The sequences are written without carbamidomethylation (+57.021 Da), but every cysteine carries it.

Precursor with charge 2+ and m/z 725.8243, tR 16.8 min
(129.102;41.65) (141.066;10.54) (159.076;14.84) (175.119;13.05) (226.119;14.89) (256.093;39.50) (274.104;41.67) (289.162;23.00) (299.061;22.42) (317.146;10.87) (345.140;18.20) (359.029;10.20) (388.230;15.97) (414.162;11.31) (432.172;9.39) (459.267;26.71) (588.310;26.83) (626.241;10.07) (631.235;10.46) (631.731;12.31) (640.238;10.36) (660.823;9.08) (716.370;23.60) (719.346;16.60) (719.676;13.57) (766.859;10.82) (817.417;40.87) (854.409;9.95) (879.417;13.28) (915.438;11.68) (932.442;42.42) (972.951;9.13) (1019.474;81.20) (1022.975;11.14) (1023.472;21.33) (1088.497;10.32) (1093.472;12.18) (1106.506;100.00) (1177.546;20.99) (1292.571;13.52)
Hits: {"GTDASSDTQEAVNR": 0.99}
PTMs: none; Molecular formula: C55H91N19O27; Calculated mass: 1449.6332 Da; Precursor error: +0.6 ppm; Matched intensity: 69%; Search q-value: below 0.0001; Protein's organism: Mus musculus; Measured neutral mass: 1449.634 Da; Stretches of unproven order: G1-T2
Ion assignments:
1106.506,y10
1019.474,y9
932.442,y8
274.104,b3
817.417,y7
256.093,b3-H2O
588.310,y5
459.267,y4
716.370,y6
289.162,y2
1177.546,y11
345.140,b4
388.230,y3
159.076,b2
1292.571,y12
175.119,y1
414.162,b5-H2O
317.146,a4
141.066,b2-H2O
1088.497,y10-H2O
432.172,b5

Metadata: Sample species: Mus musculus. Conditions of this sample: strain: Min6; material: pancreatic beta cell line cells; treatment: anti-Flag pull-down; extract: Flag immunoprecipitation eluate. Protein cleavage by trypsin. Instrument used: Orbitrap Fusion Lumos. Fragmentation used: HCD.